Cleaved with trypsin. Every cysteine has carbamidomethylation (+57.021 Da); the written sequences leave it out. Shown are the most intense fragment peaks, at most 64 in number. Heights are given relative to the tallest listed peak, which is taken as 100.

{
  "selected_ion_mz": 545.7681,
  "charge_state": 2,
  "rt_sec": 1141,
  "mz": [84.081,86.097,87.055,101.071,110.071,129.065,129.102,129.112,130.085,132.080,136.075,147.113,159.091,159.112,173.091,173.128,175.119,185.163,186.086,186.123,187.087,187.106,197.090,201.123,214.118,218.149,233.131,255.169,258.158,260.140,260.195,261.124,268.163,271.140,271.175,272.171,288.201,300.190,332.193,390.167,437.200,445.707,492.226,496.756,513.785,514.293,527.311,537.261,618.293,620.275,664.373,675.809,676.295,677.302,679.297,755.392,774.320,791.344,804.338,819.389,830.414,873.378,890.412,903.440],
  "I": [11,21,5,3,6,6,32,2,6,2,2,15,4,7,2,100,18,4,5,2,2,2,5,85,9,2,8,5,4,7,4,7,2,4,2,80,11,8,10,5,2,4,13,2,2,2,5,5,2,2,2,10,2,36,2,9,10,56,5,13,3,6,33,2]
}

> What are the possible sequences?
SLVNGQCGGAK (prob. 0.99)

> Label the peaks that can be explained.
147.113,y1
218.149,y2
332.193,y4
492.226,y5
620.275,y6
677.302,y7
791.344,y8
890.412,y9
445.707,y9²⁺
201.123,b2
300.190,b3
873.378,b9
129.102,y1-H2O
130.085,y1-NH3
774.320,y8-NH3
437.200,y9-NH3²⁺
173.128,a2
537.261,prec-NH3²⁺
129.065,internal-GA
186.086,internal-GQ
186.123,internal-VN-CO
214.118,internal-VN
271.140,internal-VNG
84.081,imm(K-NH3)
86.097,imm(L/I)
87.055,imm(N)
101.071,imm(Q)

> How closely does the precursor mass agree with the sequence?
The theoretical value, m/z 545.7691, yields a relative error of -1.9 ppm.

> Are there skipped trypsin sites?
Zero missed sites.